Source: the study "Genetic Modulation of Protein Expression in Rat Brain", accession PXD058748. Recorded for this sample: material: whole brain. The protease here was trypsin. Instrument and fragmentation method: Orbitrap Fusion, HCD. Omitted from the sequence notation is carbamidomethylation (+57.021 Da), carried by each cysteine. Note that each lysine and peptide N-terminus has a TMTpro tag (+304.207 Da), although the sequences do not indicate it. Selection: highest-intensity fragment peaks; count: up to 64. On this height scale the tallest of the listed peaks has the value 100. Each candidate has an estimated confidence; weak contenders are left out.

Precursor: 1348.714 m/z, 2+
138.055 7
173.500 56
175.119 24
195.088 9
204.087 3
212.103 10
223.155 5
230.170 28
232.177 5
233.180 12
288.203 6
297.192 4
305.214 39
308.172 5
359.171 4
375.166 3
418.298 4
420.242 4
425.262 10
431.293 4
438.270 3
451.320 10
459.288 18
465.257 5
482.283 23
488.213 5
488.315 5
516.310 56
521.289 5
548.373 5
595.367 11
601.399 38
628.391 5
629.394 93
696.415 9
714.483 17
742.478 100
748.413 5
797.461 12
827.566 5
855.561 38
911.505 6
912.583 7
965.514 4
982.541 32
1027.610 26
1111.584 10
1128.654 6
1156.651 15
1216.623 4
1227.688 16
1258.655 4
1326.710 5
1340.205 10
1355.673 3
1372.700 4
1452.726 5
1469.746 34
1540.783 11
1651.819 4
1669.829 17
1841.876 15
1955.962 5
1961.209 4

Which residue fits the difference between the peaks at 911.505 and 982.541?
Here the gap is 71.036, a match for alanine (A) with its residue mass of 71.037.

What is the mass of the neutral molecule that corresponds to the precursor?
2695.413 Da, which is the difference m/z − 1.00728 multiplied by 2.

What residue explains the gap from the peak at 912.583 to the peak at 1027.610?
Here the gap is 115.027, a match for aspartate (D) with its residue mass of 115.027.

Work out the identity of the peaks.
m/z 175.12: y1
m/z 195.09: internal GH
m/z 212.10: internal PN
m/z 288.20: y2
m/z 305.21: intact tag
m/z 308.17: internal IGH
m/z 359.17: internal PNF
m/z 425.26: y3
m/z 431.29: a2
m/z 459.29: b2
m/z 465.26: y4-NH3
m/z 482.28: y4
m/z 488.21: internal PNFE
m/z 488.32: a3
m/z 516.31: b3
m/z 595.37: y5
m/z 601.40: a4
m/z 629.39: b4
m/z 696.42: y6
m/z 714.48: a5
m/z 742.48: b5
m/z 797.46: y7
m/z 827.57: a6
m/z 855.56: b6
m/z 911.51: y8
m/z 912.58: b7
m/z 965.51: y9-NH3
m/z 982.54: y9
m/z 1027.61: b8
m/z 1111.58: y10
m/z 1128.65: a9
m/z 1156.65: b9
m/z 1227.69: b10
m/z 1258.66: y11
m/z 1340.21: parent-NH3^2+
m/z 1355.67: y12-NH3
m/z 1372.70: y12
m/z 1452.73: y13-NH3
m/z 1469.75: y13
m/z 1540.78: y14
m/z 1651.82: y15-H2O
m/z 1669.83: y15
m/z 1841.88: y17

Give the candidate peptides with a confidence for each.
* PGGLLLGDEAPNFEANTTIGHIR - 0.99

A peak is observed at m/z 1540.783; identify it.
That peak, m/z 1540.783, is y14: the last 14 residues (APNFEANTTIGHIR), charge 1+.

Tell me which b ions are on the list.
b2, b3, b4, b5, b6, b7, b8, b9 and b10.

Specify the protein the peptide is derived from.
Peroxiredoxin-6 (Prdx6, O35244), residues 2 to 24.